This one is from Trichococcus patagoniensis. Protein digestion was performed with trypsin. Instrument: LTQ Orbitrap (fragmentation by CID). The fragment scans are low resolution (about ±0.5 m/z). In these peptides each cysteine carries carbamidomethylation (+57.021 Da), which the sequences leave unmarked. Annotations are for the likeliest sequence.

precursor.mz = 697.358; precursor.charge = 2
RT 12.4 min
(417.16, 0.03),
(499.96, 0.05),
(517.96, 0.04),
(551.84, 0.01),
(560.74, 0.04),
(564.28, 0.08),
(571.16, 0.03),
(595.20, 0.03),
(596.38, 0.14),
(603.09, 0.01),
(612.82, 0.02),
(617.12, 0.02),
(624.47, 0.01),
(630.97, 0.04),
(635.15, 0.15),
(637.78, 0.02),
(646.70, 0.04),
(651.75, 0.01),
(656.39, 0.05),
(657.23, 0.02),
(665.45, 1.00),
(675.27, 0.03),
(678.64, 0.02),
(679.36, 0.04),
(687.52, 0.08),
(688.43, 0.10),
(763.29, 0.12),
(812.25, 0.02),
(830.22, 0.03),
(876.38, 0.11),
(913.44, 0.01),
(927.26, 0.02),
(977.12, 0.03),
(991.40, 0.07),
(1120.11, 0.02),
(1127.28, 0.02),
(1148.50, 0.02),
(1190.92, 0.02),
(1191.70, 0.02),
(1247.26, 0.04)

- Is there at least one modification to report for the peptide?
  Yes. What should be reported: oxidation on M9.

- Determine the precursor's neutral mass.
  1392.701 Da, i.e. (m/z − 1.00728) × 2.

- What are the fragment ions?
  417.16 = y4, 499.96 = b5-H2O, 517.96 = b5, 560.74 = y10++, 564.28 = y5, 596.38 = y11++, 630.97 = b6, 635.15 = y6, 646.70 = y12++, 688.43 = precursor-H2O++, 763.29 = y7, 812.25 = b8-H2O, 830.22 = b8, 876.38 = y8, 977.12 = b9, 991.40 = y9, 1247.26 = b12

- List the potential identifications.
  TTAEDIKAM[+15.9949]GNVK
ID confidence: very strong, 99%